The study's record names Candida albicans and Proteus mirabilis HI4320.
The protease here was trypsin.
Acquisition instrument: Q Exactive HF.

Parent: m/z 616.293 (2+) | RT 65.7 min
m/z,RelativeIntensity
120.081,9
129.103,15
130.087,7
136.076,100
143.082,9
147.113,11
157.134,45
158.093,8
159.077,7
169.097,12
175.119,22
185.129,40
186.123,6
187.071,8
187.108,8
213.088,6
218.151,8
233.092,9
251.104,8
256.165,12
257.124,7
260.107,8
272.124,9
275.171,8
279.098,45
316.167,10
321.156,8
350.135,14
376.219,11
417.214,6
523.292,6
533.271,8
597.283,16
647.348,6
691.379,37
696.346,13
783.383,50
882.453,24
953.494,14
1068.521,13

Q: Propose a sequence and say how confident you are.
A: YN[Deamidated]AVSVMQYR
Estimated probability: 0.99

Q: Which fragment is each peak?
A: 175.119 -> y_1, 597.283 -> y_4, 696.346 -> y_5, 783.383 -> y_6, 882.453 -> y_7, 953.494 -> y_8, 1068.521 -> y_9, 279.098 -> b_2, 350.135 -> b_3, 158.093 -> y_1-NH3, 321.156 -> y_2-NH3, 251.104 -> a_2, 159.077 -> int. N[Deamidated]A-CO, 169.097 -> int. VS-H2O, 187.071 -> int. N[Deamidated]A, 187.108 -> int. VS, 260.107 -> int. MQ, 136.076 -> Y immonium

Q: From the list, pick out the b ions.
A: b2 and b3.

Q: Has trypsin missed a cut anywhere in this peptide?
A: Missed sites: 0.

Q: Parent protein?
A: Glutamate--tRNA ligase (gltX, B4EZQ7, Proteus mirabilis), residues 243 to 252.

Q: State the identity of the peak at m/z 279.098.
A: At m/z 279.098 the ion is b_2, which denotes the first 2 residues (YN), charge 1+.